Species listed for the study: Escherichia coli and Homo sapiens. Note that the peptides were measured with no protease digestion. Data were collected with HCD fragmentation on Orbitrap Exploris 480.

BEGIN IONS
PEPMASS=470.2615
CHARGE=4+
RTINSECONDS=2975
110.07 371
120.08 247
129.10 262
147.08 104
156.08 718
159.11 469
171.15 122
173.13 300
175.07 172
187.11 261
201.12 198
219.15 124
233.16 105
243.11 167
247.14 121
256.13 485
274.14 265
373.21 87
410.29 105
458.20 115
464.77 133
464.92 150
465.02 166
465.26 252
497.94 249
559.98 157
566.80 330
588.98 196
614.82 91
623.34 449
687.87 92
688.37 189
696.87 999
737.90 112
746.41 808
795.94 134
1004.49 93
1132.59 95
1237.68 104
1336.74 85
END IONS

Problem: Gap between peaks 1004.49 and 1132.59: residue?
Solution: Measured gap 128.10 versus residue mass 128.09: a match to lysine (K).

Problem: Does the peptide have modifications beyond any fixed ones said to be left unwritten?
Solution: Negative.

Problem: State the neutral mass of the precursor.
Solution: The expression (m/z − 1.00728) × 4 evaluates to 1877.017 Da.

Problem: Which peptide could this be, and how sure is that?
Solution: {"LSSVVFIKNRLYTNSH": 0.99}

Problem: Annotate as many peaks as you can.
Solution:
  110.07 imm H
  120.08 imm F
  147.08 internal-SS-CO
  156.08 y1
  159.11 internal-SV-CO
  173.13 a2
  175.07 internal-SS
  187.11 internal-SV
  201.12 b2
  219.15 internal-VF-CO
  243.11 y2
  247.14 internal-VF
  256.13 internal-SSV-H2O
  274.14 internal-SSV
  373.21 internal-SSVV
  458.20 y4
  464.92 y11+++
  497.94 y12+++
  559.98 y14+++
  566.80 y9++
  588.98 y15+++
  614.82 y10-NH3++
  623.34 y10++
  687.87 y11-H2O++
  688.37 y11-NH3++
  696.87 y11++
  737.90 y12-NH3++
  746.41 y12++
  795.94 y13++
  1004.49 y8
  1132.59 y9